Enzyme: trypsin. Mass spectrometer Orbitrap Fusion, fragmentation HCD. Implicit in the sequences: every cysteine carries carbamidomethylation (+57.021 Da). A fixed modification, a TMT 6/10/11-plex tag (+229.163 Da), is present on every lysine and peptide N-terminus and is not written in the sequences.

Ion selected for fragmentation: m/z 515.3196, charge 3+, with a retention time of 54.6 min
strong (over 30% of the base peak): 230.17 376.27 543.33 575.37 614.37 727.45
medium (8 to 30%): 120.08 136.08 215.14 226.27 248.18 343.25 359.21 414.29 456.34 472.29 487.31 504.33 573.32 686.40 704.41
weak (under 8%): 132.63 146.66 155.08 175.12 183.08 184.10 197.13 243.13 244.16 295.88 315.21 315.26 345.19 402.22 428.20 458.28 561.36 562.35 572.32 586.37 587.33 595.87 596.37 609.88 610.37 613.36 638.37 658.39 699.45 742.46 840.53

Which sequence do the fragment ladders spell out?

The neutral mass is 1542.937 Da for the 3+ precursor at m/z 515.3196.

y series from the C-terminal end, starting value H2O + H+ (19.018):
y1 376.27: +357.25 = K(+229.16)
y2 504.33: +128.06 = Q
y3 575.37: +71.04 = A
y4 704.41: +129.04 = E
From the last y ion to the whole peptide (MH+): 839.53 = a gap, not read here

Start at 1.007 (a proton) and follow the b series from the N-terminus:
b1 359.21: +358.20 = E with the terminal +229.16
b2 472.29: +113.08 = L/I
b3 543.33: +71.04 = A
b4 614.37: +71.04 = A
b5 727.45: +113.08 = L/I
b6 840.53: +113.08 = L/I

The peptide assignment is ELAALLEAQK, for which the calculated mass is 1542.939 Da. The masses do not tell L from I, so that choice is not read from the ladders.

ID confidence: 0.99
Identified fragments:
m/z 376.27: y1
m/z 504.33: y2
m/z 575.37: y3
m/z 704.41: y4
m/z 359.21: b1
m/z 472.29: b2
m/z 543.33: b3
m/z 614.37: b4
m/z 727.45: b5
m/z 840.53: b6
m/z 487.31: y2-NH3
m/z 244.16: y2-NH3^2+
m/z 686.40: y4-H2O
m/z 586.37: a4
m/z 699.45: a5
m/z 215.14: LE-CO internal
m/z 243.13: LE internal
m/z 230.17: tag ion